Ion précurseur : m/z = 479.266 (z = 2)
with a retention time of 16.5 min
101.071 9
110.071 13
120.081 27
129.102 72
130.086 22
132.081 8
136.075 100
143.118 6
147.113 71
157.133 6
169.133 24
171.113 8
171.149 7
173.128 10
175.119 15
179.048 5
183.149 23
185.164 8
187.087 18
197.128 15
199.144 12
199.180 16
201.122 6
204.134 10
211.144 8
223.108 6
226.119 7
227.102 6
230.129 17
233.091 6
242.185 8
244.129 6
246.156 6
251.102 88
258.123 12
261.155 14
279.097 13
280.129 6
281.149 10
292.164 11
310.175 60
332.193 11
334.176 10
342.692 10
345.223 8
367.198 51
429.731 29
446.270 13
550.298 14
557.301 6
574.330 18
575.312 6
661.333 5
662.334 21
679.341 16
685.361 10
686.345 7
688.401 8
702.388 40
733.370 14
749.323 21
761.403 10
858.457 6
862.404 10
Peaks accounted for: {"147.113": "y1 +K", "204.134": "y2 +G", "662.334": "y6", "761.403": "y7 +V", "858.457": "y8 +P", "429.731": "y8++", "197.128": "b2 +VP", "129.102": "y1-H2O", "130.086": "y1-NH3", "169.133": "a2"}
Matches:
1. VPVSELEGK (confidence 99%)
Intensity explained: 25%
Cleavages seen: 5 of 8
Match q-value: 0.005
Precursor neutral mass: 956.517 Da

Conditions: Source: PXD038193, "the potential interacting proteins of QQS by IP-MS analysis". Sample from Arabidopsis thaliana. Sample details: material: anthers; time: flower stage 12-15; genotype: QQS overexpression (35S:QQS-GFP); extract: anti-GFP immunoprecipitation. Digest: trypsin. Tandem mass spectra were obtained on LTQ by means of HCD fragmentation.